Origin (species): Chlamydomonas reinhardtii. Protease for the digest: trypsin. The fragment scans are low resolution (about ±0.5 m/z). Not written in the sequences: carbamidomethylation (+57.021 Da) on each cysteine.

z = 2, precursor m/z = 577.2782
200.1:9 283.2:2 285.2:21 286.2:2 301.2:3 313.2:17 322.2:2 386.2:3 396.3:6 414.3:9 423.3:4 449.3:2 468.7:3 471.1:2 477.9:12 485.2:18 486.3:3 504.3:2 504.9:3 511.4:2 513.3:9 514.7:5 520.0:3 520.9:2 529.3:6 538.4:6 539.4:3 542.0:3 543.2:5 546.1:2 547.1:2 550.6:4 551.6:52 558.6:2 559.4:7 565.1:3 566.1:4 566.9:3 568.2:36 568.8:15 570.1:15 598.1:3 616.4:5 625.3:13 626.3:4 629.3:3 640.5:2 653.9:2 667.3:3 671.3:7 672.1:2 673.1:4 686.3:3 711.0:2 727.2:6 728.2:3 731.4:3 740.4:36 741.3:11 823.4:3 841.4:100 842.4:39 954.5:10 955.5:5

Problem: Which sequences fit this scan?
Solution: AGAITDSDTFR (prob. 99%)

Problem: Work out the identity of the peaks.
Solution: 322.2 y2; 423.3 y3; 538.4 y4; 625.3 y5; 740.4 y6; 841.4 y7; 954.5 y8; 477.9 y8++; 513.3 y9++; 200.1 b3; 313.2 b4; 414.3 b5; 529.3 b6; 616.4 b7; 731.4 b8; 823.4 y7-H2O; 396.3 b5-H2O; 285.2 a4; 386.2 a5; 568.2 precursor-H2O++; 626.3 y5 iso1; 741.3 y6 iso1; 842.4 y7 iso1; 955.5 y8 iso1

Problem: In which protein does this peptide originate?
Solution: FAS1 domain-containing protein (CHLRE_16g693950v5, A0A2K3CSC7), residues 553 to 563.

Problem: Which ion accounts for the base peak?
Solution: Ion: y7. m/z: 841.4. Corresponds to the last 7 residues (TDSDTFR), charge 1+.

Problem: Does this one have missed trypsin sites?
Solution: The peptide contains none.

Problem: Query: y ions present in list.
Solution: y2, y3, y4, y5, y6, y7, y8 and y9.